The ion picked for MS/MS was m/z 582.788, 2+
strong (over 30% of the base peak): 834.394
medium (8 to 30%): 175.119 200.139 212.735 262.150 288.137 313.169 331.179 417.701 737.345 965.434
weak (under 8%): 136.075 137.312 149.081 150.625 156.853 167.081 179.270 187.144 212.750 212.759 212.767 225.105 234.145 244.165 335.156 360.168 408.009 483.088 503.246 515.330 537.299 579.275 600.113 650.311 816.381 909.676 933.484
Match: AKMPSASTESR
Probability: 99%
PTMs: none | Chemical formula: C46H81N15O18S | Monoisotopic mass: 1163.5605 Da | Share of listed intensity explained: 68% | Bonds covered: 7 of 10 | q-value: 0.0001 | Stretches of unproven order: A1-K2, S7-E9
Annotation: y8 at 834.39; y9 at 965.43; b2 at 200.14; b3 at 331.18; y7 at 737.35; y8^2 at 417.70; b3-18 at 313.17; y2 at 262.15; y1 at 175.12; y8-18 at 816.38; y5 at 579.28; y6 at 650.31; y7-18^2 at 360.17

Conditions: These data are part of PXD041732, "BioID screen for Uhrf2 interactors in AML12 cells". The analysed material came from Mus musculus. Conditions of this sample: strain: AML12; material: hepatocyte cell line cells; genotype: doxycycline-inducible Uhrf2-BioID; treatment: doxycycline + MG-132; dose: doxycycline 10 ug/ml, MG-132 5 uM; medium: DMEM, 10% FBS, 1% penicillin/streptomycin, 50 uM biotin; extract: streptavidin pull-down of biotinylated proteins. Protein cleavage by trypsin. Data were collected on Q Exactive HF.